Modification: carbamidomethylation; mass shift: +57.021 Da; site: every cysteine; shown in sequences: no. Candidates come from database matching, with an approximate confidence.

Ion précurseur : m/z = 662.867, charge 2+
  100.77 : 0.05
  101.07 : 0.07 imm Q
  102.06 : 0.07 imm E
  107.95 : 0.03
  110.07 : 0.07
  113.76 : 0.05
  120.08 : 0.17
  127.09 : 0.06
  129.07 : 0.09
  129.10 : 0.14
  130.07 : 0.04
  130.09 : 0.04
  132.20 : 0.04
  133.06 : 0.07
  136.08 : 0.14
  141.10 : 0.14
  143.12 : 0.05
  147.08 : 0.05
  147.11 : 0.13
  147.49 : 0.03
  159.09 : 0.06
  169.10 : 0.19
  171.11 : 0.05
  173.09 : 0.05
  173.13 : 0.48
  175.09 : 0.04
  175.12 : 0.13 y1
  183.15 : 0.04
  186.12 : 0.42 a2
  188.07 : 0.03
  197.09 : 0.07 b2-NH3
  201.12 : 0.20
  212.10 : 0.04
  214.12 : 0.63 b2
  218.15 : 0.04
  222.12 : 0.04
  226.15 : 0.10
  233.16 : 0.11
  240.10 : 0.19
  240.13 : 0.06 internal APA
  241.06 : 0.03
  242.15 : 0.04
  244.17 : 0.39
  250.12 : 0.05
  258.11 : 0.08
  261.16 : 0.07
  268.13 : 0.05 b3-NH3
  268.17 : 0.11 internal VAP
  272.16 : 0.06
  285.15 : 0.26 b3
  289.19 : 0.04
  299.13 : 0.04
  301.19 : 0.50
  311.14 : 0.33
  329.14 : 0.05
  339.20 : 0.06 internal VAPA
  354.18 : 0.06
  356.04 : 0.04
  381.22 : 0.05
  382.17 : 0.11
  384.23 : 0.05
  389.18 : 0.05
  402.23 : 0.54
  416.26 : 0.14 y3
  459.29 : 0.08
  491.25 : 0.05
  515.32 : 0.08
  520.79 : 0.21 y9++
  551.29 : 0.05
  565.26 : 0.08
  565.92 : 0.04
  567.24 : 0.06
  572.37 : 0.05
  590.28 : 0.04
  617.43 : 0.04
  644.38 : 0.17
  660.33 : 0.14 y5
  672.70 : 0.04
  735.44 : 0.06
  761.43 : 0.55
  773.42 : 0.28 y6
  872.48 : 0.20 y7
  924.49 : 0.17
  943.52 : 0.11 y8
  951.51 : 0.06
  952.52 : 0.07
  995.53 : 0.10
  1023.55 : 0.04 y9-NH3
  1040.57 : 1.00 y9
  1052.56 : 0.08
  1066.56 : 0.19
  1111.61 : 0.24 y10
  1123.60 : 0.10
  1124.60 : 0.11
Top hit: NVAPAVLEDQLR
Reliability: very high
Alternative assignments: none
Modified residues: none; Elemental formula: C57H97N17O19; Monoisotopic mass: 1323.7147 Da; Bonds covered: 8 of 11; Source protein: Long-chain-fatty-acid--CoA ligase FadD15 (fadD15, O53521)

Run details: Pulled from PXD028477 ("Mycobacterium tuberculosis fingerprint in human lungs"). The study covers Homo sapiens and Mycobacterium tuberculosis H37Rv. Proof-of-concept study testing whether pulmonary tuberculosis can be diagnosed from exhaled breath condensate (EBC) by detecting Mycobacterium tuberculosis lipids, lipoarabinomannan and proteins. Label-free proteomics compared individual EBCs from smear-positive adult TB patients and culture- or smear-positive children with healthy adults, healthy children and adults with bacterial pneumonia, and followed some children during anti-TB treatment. Conditions of this sample: material: exhaled breath condensate; extract: total protein, trypsin digest. Protein cleavage by trypsin. The instrument in this experiment was Q Exactive HF-X.